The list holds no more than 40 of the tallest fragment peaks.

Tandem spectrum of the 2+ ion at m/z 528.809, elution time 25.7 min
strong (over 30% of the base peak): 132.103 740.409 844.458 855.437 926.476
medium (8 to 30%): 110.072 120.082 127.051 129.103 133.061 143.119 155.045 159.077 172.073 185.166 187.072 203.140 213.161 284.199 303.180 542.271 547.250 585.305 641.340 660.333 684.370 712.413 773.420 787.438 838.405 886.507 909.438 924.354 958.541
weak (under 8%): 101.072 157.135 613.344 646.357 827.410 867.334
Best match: VIAIIEDAGR (firm)
PTMs: none
Molecular formula: C46H81N13O15
Calculated mass: 1055.5975 Da
Bond coverage: 5 of 9
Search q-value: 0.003
Source protein: Potassium/proton antiporter regulatory subunit, CPA2 family (TC 2.A.37.5.2) (SAMN02745219_00399, A0A1M6BIJ7)
Location: 117-126
Measured neutral mass: 1055.603 Da
Annotated peaks: 185.166 a2, 213.161 b2, 284.199 b3, 303.180 y3, 547.250 y5, 660.333 y6, 773.420 y7, 844.458 y8

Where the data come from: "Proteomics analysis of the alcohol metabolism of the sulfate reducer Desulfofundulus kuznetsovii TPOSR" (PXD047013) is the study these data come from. The sample material stems from Desulfofundulus sp. TPOSR. Experimental condition: strain: TPOSR (DSM 110707); genome: GCF_011393055.1; material: cells; time: mid-exponential phase. Protease for the digest: trypsin. Fragmentation was carried out by HCD, with Orbitrap Exploris 480 as the instrument.